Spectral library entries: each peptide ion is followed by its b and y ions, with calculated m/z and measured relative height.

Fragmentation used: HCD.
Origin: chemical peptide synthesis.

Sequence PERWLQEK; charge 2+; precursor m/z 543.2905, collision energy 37
mz: 147.113, int: 74, assignment: y1
mz: 227.103, int: 16, assignment: b2
mz: 259.153, int: 5, assignment: y4++
mz: 276.155, int: 35, assignment: y2
mz: 285.145, int: 8, assignment: b4++
mz: 341.687, int: 13, assignment: b5++
mz: 383.204, int: 70, assignment: b3
mz: 404.214, int: 10, assignment: y3
mz: 405.716, int: 31, assignment: b6++
mz: 430.243, int: 7, assignment: y6++
mz: 470.238, int: 8, assignment: b7++
mz: 494.764, int: 5, assignment: y7++
mz: 517.298, int: 8, assignment: y4
mz: 569.283, int: 43, assignment: b4
mz: 682.367, int: 100, assignment: b5
mz: 703.377, int: 9, assignment: y5
mz: 810.426, int: 98, assignment: b6
mz: 859.478, int: 18, assignment: y6
mz: 939.468, int: 47, assignment: b7
mz: 988.521, int: 23, assignment: y7

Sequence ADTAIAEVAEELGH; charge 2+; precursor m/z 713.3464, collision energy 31
mz: 156.077, int: 19, assignment: y1
mz: 187.071, int: 9, assignment: b2
mz: 213.098, int: 22, assignment: y2
mz: 288.119, int: 39, assignment: b3
mz: 326.182, int: 21, assignment: y3
mz: 359.156, int: 58, assignment: b4
mz: 455.225, int: 16, assignment: y4
mz: 472.240, int: 23, assignment: b5
mz: 534.272, int: 2, assignment: y10++
mz: 543.277, int: 8, assignment: b6
mz: 584.267, int: 18, assignment: y5
mz: 655.305, int: 42, assignment: y6
mz: 672.320, int: 8, assignment: b7
mz: 754.373, int: 31, assignment: y7
mz: 771.388, int: 4, assignment: b8
mz: 883.416, int: 37, assignment: y8
mz: 954.453, int: 100, assignment: y9
mz: 1067.537, int: 33, assignment: y10
mz: 1138.574, int: 10, assignment: y11

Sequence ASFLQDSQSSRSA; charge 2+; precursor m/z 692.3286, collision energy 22
mz: 159.076, int: 6, assignment: b2
mz: 177.087, int: 10, assignment: y2
mz: 306.145, int: 52, assignment: b3
mz: 333.188, int: 20, assignment: y3
mz: 419.229, int: 57, assignment: b4
mz: 420.220, int: 33, assignment: y4
mz: 483.218, int: 13, assignment: y9++
mz: 507.252, int: 51, assignment: y5
mz: 539.760, int: 33, assignment: y10++
mz: 547.287, int: 33, assignment: b5
mz: 604.289, int: 63, assignment: b11++
mz: 613.294, int: 74, assignment: y11++
mz: 635.311, int: 21, assignment: y6
mz: 647.805, int: 45, assignment: b12++
mz: 656.810, int: 13, assignment: y12++
mz: 662.314, int: 26, assignment: b6
mz: 722.343, int: 45, assignment: y7
mz: 749.346, int: 10, assignment: b7
mz: 837.370, int: 97, assignment: y8
mz: 877.405, int: 16, assignment: b8
mz: 964.437, int: 10, assignment: b9
mz: 965.428, int: 100, assignment: y9
mz: 1051.469, int: 4, assignment: b10
mz: 1078.512, int: 30, assignment: y10
mz: 1207.570, int: 7, assignment: b11
mz: 1225.581, int: 5, assignment: y11

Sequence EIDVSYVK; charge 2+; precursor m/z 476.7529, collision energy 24
mz: 147.113, int: 12, assignment: y1
mz: 243.134, int: 6, assignment: b2
mz: 246.181, int: 12, assignment: y2
mz: 298.176, int: 2, assignment: y5++
mz: 355.690, int: 4, assignment: y6++
mz: 358.161, int: 2, assignment: b3
mz: 409.245, int: 11, assignment: y3
mz: 412.232, int: 3, assignment: y7++
mz: 496.277, int: 100, assignment: y4
mz: 595.345, int: 24, assignment: y5
mz: 710.372, int: 95, assignment: y6
mz: 823.456, int: 3, assignment: y7

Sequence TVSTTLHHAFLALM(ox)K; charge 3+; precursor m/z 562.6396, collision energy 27
mz: 147.113, int: 1, assignment: y1
mz: 201.123, int: 18, assignment: b2
mz: 288.155, int: 1, assignment: b3
mz: 294.148, int: 3, assignment: y2
mz: 407.232, int: 2, assignment: y3
mz: 478.269, int: 2, assignment: y4
mz: 542.292, int: 5, assignment: y9++
mz: 591.353, int: 2, assignment: y5
mz: 598.834, int: 2, assignment: y10++
mz: 640.343, int: 2, assignment: b12++
mz: 649.358, int: 5, assignment: y11++
mz: 699.882, int: 6, assignment: y12++
mz: 738.422, int: 2, assignment: y6
mz: 743.398, int: 100, assignment: y13++
mz: 792.932, int: 3, assignment: y14++
mz: 809.459, int: 3, assignment: y7
mz: 946.518, int: 4, assignment: y8
mz: 1083.577, int: 2, assignment: y9

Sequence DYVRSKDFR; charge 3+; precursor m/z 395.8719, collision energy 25
mz: 175.119, int: 3, assignment: y1
mz: 279.098, int: 7, assignment: b2
mz: 322.187, int: 47, assignment: y2
mz: 375.201, int: 2, assignment: b6++
mz: 404.725, int: 14, assignment: y6++
mz: 432.714, int: 5, assignment: b7++
mz: 437.214, int: 15, assignment: y3
mz: 454.259, int: 100, assignment: y7++
mz: 535.791, int: 15, assignment: y8++
mz: 652.341, int: 2, assignment: y5
mz: 749.394, int: 3, assignment: b6

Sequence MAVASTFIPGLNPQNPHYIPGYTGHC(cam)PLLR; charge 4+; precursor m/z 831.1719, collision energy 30
mz: 175.119, int: 5, assignment: y1
mz: 203.085, int: 49, assignment: b2
mz: 302.153, int: 41, assignment: b3
mz: 373.190, int: 13, assignment: b4
mz: 426.729, int: 1, assignment: y7++
mz: 477.253, int: 7, assignment: y8++
mz: 498.340, int: 11, assignment: y4
mz: 558.785, int: 2, assignment: y9++
mz: 561.270, int: 1, assignment: b6
mz: 587.295, int: 2, assignment: y10++
mz: 594.303, int: 2, assignment: y15+++
mz: 635.822, int: 55, assignment: y11++
mz: 658.370, int: 12, assignment: y5
mz: 692.364, int: 8, assignment: y12++
mz: 707.355, int: 13, assignment: y18+++
mz: 708.339, int: 7, assignment: b7
mz: 745.369, int: 3, assignment: y19+++
mz: 795.429, int: 4, assignment: y6
mz: 802.071, int: 5, assignment: y21+++
mz: 821.423, int: 2, assignment: b8
mz: 834.422, int: 98, assignment: y22+++
mz: 842.425, int: 4, assignment: y14++
mz: 852.451, int: 10, assignment: y7
mz: 872.116, int: 13, assignment: y23+++
mz: 890.951, int: 20, assignment: y15++
mz: 947.973, int: 5, assignment: y16++
mz: 953.499, int: 10, assignment: y8
mz: 1060.528, int: 54, assignment: y18++
mz: 1116.562, int: 2, assignment: y9
mz: 1117.550, int: 12, assignment: y19++
mz: 1173.583, int: 8, assignment: y10
mz: 1174.092, int: 5, assignment: y20++
mz: 1202.624, int: 10, assignment: b12
mz: 1251.129, int: 63, assignment: y22++
mz: 1270.636, int: 100, assignment: y11
mz: 1307.671, int: 2, assignment: y23++
mz: 1383.720, int: 14, assignment: y12
mz: 1546.783, int: 5, assignment: y13

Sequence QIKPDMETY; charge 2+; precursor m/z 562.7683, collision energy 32
mz: 182.081, int: 100, assignment: y1
mz: 242.150, int: 8, assignment: b2
mz: 283.129, int: 70, assignment: y2
mz: 357.186, int: 2, assignment: b6++
mz: 370.245, int: 3, assignment: b3
mz: 421.707, int: 2, assignment: b7++
mz: 467.298, int: 1, assignment: b4
mz: 472.231, int: 8, assignment: b8++
mz: 582.325, int: 4, assignment: b5
mz: 713.365, int: 7, assignment: b6
mz: 755.292, int: 4, assignment: y6
mz: 842.408, int: 16, assignment: b7
mz: 883.387, int: 15, assignment: y7
mz: 943.455, int: 6, assignment: b8

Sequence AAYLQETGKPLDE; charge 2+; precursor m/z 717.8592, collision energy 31
mz: 143.081, int: 6, assignment: b2
mz: 148.060, int: 11, assignment: y1
mz: 263.087, int: 18, assignment: y2
mz: 306.145, int: 100, assignment: b3
mz: 376.171, int: 3, assignment: y3
mz: 380.198, int: 3, assignment: y7++
mz: 419.229, int: 20, assignment: b4
mz: 473.224, int: 63, assignment: y4
mz: 508.748, int: 4, assignment: y9++
mz: 547.287, int: 6, assignment: b5
mz: 565.290, int: 3, assignment: y10++
mz: 601.319, int: 7, assignment: y5
mz: 646.822, int: 2, assignment: y11++
mz: 658.341, int: 27, assignment: y6
mz: 676.330, int: 6, assignment: b6
mz: 759.388, int: 39, assignment: y7
mz: 777.378, int: 3, assignment: b7
mz: 834.399, int: 3, assignment: b8
mz: 888.431, int: 39, assignment: y8
mz: 962.494, int: 3, assignment: b9
mz: 1016.490, int: 28, assignment: y9
mz: 1129.573, int: 17, assignment: y10
mz: 1172.631, int: 4, assignment: b11
mz: 1287.658, int: 1, assignment: b12
mz: 1292.637, int: 2, assignment: y11

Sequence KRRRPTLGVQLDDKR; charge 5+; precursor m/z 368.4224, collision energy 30
mz: 152.111, int: 13, assignment: y2++
mz: 175.119, int: 39, assignment: y1
mz: 209.624, int: 100, assignment: y3++
mz: 267.138, int: 6, assignment: y4++
mz: 299.206, int: 4, assignment: b4++
mz: 303.214, int: 74, assignment: y2
mz: 322.542, int: 32, assignment: b8+++
mz: 323.680, int: 4, assignment: y5++
mz: 355.565, int: 57, assignment: b9+++
mz: 387.709, int: 2, assignment: y6++
mz: 398.257, int: 77, assignment: b6++
mz: 418.241, int: 38, assignment: y3
mz: 474.288, int: 32, assignment: b12+++
mz: 483.309, int: 64, assignment: b8++
mz: 512.630, int: 3, assignment: b13+++
mz: 532.844, int: 58, assignment: b9++
mz: 533.268, int: 42, assignment: y4
mz: 596.873, int: 31, assignment: b10++
mz: 646.352, int: 12, assignment: y5
mz: 653.415, int: 2, assignment: b11++

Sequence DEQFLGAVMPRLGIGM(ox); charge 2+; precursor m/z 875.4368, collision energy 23
mz: 166.053, int: 3, assignment: y1
mz: 223.075, int: 11, assignment: y2
mz: 245.077, int: 4, assignment: b2
mz: 336.159, int: 2, assignment: y3
mz: 373.135, int: 29, assignment: b3
mz: 393.180, int: 4, assignment: y4
mz: 506.264, int: 3, assignment: y5
mz: 520.204, int: 45, assignment: b4
mz: 633.288, int: 42, assignment: b5
mz: 662.365, int: 3, assignment: y6
mz: 689.373, int: 3, assignment: y13++
mz: 690.309, int: 13, assignment: b6
mz: 753.402, int: 8, assignment: y14++
mz: 759.418, int: 100, assignment: y7
mz: 761.346, int: 37, assignment: b7
mz: 764.403, int: 2, assignment: b14++
mz: 792.914, int: 2, assignment: b15++
mz: 860.415, int: 50, assignment: b8
mz: 890.459, int: 83, assignment: y8
mz: 989.527, int: 43, assignment: y9
mz: 991.455, int: 27, assignment: b9
mz: 1060.564, int: 18, assignment: y10
mz: 1117.586, int: 77, assignment: y11
mz: 1230.670, int: 17, assignment: y12
mz: 1244.609, int: 1, assignment: b11
mz: 1357.693, int: 2, assignment: b12
mz: 1377.738, int: 4, assignment: y13
mz: 1527.799, int: 2, assignment: b14